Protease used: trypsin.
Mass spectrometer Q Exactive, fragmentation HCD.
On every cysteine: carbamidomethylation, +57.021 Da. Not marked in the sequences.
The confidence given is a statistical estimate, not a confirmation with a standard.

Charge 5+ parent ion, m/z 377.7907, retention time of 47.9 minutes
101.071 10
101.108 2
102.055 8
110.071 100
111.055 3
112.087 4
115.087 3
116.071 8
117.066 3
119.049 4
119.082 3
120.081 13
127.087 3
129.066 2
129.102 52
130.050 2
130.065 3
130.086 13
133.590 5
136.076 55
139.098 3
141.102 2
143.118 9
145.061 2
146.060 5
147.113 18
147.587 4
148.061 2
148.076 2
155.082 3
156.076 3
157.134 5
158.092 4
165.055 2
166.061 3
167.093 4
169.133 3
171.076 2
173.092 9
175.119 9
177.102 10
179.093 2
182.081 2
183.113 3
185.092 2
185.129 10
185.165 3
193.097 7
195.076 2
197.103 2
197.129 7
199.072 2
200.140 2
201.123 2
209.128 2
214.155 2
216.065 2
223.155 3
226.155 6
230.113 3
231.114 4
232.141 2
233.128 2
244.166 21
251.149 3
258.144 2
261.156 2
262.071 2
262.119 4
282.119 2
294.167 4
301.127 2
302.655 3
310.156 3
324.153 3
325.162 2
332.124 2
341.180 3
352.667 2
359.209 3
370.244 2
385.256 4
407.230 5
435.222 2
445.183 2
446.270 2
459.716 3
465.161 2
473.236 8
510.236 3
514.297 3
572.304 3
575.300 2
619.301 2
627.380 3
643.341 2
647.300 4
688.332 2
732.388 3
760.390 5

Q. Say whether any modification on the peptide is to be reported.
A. No.

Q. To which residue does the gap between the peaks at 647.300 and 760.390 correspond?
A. gap=113.090; residue=leucine or isoleucine (L/I); residue mass=113.084

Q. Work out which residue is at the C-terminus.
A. It is lysine (K).

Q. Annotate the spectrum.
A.
101.071,Imm-Q
101.108,Imm-K
102.055,Imm-E
110.071,Imm-H
112.087,Imm-R-17
117.066,GS-28 internal
129.066,AG internal
129.102,y1-18
130.086,y1-17
136.076,Imm-Y
145.061,GS internal
147.113,y1
147.587,b2(2+)
223.155,HI-28 internal
226.155,y2-18
230.113,TQ internal
244.166,y2
251.149,HI internal
282.119,GSH internal
294.167,b2
301.127,HY internal
324.153,b5(2+)
407.230,y3
435.222,y8-18(2+)
445.183,GSHY internal
510.236,b4
619.301,b11-17(2+)
647.300,b5
732.388,a6
760.390,b6

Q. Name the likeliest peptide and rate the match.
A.
- RHSEHIHTQAGSHYPK - 99%

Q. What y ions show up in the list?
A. y1, y2 and y3.

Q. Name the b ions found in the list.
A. b2, b4, b5 and b6.